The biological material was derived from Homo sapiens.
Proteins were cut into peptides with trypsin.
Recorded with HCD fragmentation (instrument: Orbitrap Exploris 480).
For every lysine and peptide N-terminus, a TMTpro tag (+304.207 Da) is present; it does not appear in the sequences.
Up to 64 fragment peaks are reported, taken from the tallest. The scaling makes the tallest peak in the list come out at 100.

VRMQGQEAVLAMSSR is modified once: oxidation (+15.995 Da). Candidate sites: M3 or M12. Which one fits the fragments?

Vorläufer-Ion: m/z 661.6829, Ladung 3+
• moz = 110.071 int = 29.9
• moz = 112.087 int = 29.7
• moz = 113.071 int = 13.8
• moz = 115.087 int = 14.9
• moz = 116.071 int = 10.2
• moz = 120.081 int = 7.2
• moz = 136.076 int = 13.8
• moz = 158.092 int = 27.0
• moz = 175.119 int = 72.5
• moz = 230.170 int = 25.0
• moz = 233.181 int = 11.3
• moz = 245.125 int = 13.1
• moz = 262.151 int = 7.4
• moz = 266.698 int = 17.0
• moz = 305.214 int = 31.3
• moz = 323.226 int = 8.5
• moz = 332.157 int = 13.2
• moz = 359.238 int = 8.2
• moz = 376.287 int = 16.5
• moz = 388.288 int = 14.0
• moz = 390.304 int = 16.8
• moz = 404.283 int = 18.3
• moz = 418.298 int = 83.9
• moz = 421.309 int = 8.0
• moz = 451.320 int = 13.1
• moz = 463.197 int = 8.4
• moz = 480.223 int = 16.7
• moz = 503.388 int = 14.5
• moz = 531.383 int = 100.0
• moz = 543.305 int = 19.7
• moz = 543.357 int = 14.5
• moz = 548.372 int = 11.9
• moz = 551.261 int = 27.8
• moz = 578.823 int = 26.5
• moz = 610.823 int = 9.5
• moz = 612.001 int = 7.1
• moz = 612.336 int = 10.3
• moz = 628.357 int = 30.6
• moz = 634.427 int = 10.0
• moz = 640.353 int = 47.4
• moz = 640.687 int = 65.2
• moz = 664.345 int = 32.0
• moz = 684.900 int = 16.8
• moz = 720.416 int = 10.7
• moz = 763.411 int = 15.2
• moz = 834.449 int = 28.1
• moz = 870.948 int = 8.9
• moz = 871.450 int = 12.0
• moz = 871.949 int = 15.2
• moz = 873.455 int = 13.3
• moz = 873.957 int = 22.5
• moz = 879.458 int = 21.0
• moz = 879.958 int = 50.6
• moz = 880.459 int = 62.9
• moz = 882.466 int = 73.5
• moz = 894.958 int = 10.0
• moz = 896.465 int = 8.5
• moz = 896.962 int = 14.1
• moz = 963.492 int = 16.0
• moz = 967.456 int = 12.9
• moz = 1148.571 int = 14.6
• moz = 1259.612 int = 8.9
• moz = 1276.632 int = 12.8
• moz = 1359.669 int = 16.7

The modification must be on M3, not on M12, to fit y5 at 551.261, y6 at 664.345 and y8 at 834.449. The location is M3: VRM(+15.99)QGQEAVLAMSSR.

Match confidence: 99%
Peak assignments: 175.119 y1; 640.687 p-CH4SO+++ isotope; 640.353 p-CH4SO+++; 664.345 y6; 305.214 cleaved tag; 112.087 imm R-NH3; 834.449 y8; 551.261 y5; 158.092 y1-NH3; 404.283 b1; 480.223 y4; 1359.669 y13-CH4SO; 376.287 a1; 963.492 y9; 763.411 y7; 1148.571 y11; 543.357 b2-NH3; 896.962 b14-NH3++ isotope; 332.157 y3-NH3; 245.125 y2-NH3; 1276.632 y12; 610.823 b8++; 1259.612 y12-NH3; 896.465 b14-NH3++; 463.197 y4-NH3; 262.151 y2